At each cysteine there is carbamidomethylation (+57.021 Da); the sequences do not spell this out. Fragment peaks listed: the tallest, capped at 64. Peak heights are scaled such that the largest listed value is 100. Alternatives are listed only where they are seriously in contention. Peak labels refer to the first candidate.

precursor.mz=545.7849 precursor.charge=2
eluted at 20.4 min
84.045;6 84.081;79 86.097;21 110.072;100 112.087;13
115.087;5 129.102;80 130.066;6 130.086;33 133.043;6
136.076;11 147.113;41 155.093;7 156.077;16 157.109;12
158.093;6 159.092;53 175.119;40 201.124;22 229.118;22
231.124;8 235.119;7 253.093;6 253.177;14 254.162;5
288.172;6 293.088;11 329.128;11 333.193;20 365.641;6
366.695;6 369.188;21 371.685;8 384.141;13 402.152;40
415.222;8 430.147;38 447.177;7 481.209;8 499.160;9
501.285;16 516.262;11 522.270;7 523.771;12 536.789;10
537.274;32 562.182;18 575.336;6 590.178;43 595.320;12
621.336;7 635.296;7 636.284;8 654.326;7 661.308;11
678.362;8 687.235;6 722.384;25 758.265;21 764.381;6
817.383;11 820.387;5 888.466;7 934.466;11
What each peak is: {"y(1)": 175.119, "y(5)": 621.336, "y(6)": 722.384, "y(8)": 934.466, "b(2)": 254.162, "b(3)": 369.188, "b(6)": 654.326, "b(7)": 817.383, "y(1)-H2O": 157.109, "y(1)-NH3": 158.093, "y(7)-NH3": 820.387, "p-NH3++": 537.274, "imm R-NH3": 112.087, "imm Y": 136.076}
Top candidate: RPDTPSYVR
Confidence: 99%
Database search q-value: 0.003
Specificity: one end was not made by the enzyme

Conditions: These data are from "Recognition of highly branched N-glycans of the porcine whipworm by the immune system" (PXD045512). The sample comes from Trichuris suis. The proteins underwent trypsin digestion. Note that the instrument was Q Exactive.